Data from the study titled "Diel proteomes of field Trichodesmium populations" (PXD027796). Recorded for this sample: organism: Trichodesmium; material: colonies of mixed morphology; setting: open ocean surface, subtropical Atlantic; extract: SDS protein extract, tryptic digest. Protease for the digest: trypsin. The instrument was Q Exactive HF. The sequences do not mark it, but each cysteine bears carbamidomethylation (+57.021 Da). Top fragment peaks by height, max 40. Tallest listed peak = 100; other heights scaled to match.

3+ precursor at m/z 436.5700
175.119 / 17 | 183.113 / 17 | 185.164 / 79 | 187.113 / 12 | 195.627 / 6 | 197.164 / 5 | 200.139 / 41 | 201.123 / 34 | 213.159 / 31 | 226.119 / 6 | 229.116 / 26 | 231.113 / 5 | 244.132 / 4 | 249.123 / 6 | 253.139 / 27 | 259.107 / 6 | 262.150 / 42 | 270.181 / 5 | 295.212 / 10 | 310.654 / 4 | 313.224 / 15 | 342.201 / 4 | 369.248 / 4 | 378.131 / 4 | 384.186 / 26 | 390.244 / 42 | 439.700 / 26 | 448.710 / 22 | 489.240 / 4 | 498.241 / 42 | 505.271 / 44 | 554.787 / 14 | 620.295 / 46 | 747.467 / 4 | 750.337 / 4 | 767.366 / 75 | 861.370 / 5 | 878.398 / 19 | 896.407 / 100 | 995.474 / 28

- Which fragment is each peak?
  175.12 (y1) | 262.15 (y2) | 390.24 (y3) | 195.63 (y3(2+)) | 505.27 (y4) | 253.14 (y4(2+)) | 620.30 (y5) | 310.65 (y5(2+)) | 767.37 (y6) | 384.19 (y6(2+)) | 896.41 (y7) | 448.71 (y7(2+)) | 995.47 (y8) | 498.24 (y8(2+)) | 554.79 (y9(2+)) | 200.14 (b2) | 313.22 (b3) | 187.11 (y3-17(2+)) | 244.13 (y4-18(2+)) | 750.34 (y6-17) | 878.40 (y7-18) | 439.70 (y7-18(2+)) | 489.24 (y8-18(2+)) | 183.11 (b2-17) | 295.21 (b3-18) | 185.16 (IV-28 internal) | 201.12 (VE-28 internal) | 213.16 (IV internal) | 229.12 (VE internal) | 342.20 (IVE internal) | 378.13 (FDD internal)

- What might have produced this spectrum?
  #1 AKIVEFDDKSR (0.99)

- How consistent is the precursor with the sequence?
  The calculated m/z equals 436.5700; accordingly, the error equals 0.0 ppm.

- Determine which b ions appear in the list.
  b2 and b3.